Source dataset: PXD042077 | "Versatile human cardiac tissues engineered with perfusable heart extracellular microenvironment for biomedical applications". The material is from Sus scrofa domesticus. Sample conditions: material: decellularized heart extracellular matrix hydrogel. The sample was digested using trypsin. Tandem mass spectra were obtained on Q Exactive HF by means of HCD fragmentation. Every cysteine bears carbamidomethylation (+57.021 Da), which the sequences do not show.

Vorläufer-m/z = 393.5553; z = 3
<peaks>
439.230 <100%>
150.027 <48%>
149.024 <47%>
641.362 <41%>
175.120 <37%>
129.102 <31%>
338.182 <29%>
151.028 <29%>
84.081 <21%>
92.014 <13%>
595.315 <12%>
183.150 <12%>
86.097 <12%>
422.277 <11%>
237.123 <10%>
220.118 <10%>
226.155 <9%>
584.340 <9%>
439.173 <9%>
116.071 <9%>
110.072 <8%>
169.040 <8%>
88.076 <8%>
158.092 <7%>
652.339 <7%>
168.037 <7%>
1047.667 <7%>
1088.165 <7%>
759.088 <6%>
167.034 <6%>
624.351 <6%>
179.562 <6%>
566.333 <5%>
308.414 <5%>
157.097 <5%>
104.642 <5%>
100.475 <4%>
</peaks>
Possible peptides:
#1 KPITSGGVTYR - very strong, 99%
Molecular formula: C52H87N15O16 | Monoisotopic mass: 1177.6455 Da | Share of listed intensity explained: 57% | Bonds covered: 7 of 10 | Observed mass: 1177.644 Da
Ions assigned:
- 84.081: imm. K-NH3
- 86.097: imm. L/I
- 129.102: int(GV-CO)
- 157.097: int(GV)
- 158.092: y1-NH3
- 175.120: y1
- 220.118: y3++
- 226.155: b2
- 338.182: y2
- 422.277: b4-H2O
- 439.230: y3
- 566.333: b6-H2O
- 584.340: b6
- 595.315: y5
- 641.362: b7
- 652.339: y6